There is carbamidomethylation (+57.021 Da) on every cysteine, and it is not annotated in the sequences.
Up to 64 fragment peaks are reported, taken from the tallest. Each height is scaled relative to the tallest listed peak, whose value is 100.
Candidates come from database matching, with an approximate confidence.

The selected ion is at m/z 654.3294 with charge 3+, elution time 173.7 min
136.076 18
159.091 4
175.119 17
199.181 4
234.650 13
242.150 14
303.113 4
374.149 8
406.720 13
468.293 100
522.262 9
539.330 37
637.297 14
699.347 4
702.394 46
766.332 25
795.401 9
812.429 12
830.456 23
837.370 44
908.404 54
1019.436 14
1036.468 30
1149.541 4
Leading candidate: QKNEQAIIQAAEDEFAR
Posterior probability: 0.99
Source protein: Transcriptional regulator, TetR family (PP_0594, Q88QA0)
Residues: 49-65
Interpreted peaks:
136.076 18 unassigned
159.091 4 unassigned
175.119 17 y1
199.181 4 unassigned
234.650 13 unassigned
242.150 14 internal-IQ
303.113 4 unassigned
374.149 8 unassigned
406.720 13 b7++
468.293 100 unassigned
522.262 9 y4
539.330 37 unassigned
637.297 14 y5
699.347 4 b6
702.394 46 unassigned
766.332 25 y6
795.401 9 b7-NH3
812.429 12 b7
830.456 23 unassigned
837.370 44 y7
908.404 54 y8
1019.436 14 y9-NH3
1036.468 30 y9
1149.541 4 y10

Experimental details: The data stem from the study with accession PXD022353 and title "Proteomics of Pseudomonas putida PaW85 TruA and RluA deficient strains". Source organism: Pseudomonas putida KT2440. Protein digestion was performed with trypsin. The measurements were made on LTQ Orbitrap XL.